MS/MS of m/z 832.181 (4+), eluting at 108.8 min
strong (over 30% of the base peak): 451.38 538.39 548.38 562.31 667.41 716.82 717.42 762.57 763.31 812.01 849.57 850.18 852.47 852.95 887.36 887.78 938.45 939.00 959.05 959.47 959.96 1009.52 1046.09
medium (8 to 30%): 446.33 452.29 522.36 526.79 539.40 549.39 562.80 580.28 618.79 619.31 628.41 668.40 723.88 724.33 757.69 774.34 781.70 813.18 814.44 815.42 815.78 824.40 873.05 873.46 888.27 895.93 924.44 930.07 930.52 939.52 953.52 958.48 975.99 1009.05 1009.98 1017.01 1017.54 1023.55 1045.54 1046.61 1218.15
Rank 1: (+304.21)-SADFVVEAIGDDVGTLGFSVEGPSQAK(+304.21) with a sodium ion in place of a proton (+21.982 Da); the site is not settled
Confidence: toss-up
Neutral mass: 3324.695 Da
Interpreted peaks: [(451.38, "y1"), (452.29, "y1+i"), (522.36, "y2"), (812.01, "b13^2"), (824.40, "b5"), (852.47, "y14^2"), (873.46, "y6-18"), (938.45, "b16-18^2"), (959.47, "y16^2"), (975.99, "b17^2"), (1017.01, "y17^2"), (1045.54, "y18^2"), (1218.15, "b21^2")]

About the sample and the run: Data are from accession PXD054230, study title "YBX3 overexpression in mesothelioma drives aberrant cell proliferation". The sample derives from Homo sapiens. Experimental condition: material: cultured cells; mixed conditions: mesothelioma patient-derived cell lines 7T, 8T, 13T and healthy primary control cells. Digestion: trypsin. The fragmentation method was CID, and the measurements were made on Orbitrap Fusion Lumos. Fragment m/z values are accurate only to about 0.5.